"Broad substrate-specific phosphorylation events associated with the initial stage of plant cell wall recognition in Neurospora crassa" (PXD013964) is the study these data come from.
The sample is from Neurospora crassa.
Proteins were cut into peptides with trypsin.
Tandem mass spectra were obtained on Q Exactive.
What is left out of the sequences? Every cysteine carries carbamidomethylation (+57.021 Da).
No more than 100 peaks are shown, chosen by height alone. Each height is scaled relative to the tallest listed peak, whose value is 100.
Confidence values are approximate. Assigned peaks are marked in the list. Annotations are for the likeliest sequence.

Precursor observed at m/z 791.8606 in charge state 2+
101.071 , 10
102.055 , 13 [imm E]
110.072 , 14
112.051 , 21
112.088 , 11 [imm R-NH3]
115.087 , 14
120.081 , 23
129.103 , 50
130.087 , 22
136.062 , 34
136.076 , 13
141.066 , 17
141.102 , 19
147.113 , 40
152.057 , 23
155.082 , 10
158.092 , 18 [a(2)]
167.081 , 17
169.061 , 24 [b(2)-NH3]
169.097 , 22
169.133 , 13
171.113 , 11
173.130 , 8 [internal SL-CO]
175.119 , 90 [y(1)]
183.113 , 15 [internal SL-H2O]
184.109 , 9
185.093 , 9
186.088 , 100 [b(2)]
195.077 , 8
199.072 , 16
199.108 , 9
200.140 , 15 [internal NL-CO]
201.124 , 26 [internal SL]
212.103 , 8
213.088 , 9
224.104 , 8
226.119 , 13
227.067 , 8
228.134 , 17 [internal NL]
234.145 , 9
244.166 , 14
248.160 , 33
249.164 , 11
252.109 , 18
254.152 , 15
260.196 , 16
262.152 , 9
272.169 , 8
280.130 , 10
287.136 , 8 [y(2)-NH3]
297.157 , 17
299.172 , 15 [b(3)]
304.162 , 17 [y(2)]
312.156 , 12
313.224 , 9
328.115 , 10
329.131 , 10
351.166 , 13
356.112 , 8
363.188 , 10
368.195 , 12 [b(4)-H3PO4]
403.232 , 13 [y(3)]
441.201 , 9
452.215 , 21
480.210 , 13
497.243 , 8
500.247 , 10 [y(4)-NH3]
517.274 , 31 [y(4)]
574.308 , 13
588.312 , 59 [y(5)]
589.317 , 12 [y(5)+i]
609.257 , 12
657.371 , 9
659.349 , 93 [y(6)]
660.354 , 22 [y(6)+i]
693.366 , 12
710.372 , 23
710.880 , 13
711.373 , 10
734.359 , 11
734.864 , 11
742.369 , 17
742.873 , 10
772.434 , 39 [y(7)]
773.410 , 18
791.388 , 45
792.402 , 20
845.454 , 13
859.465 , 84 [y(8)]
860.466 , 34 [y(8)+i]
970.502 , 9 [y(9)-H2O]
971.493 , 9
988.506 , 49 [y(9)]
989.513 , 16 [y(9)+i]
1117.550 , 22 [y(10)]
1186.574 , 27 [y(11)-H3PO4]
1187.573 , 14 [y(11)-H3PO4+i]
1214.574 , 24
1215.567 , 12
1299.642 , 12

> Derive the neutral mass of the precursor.
1581.707 Da, where the mass equals 2 times (m/z − 1.00728).

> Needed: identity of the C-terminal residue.
R, arginine.

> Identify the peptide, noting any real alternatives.
ANLS[Phospho]EESLAANVER
Match confidence: 99%

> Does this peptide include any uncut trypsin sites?
None present.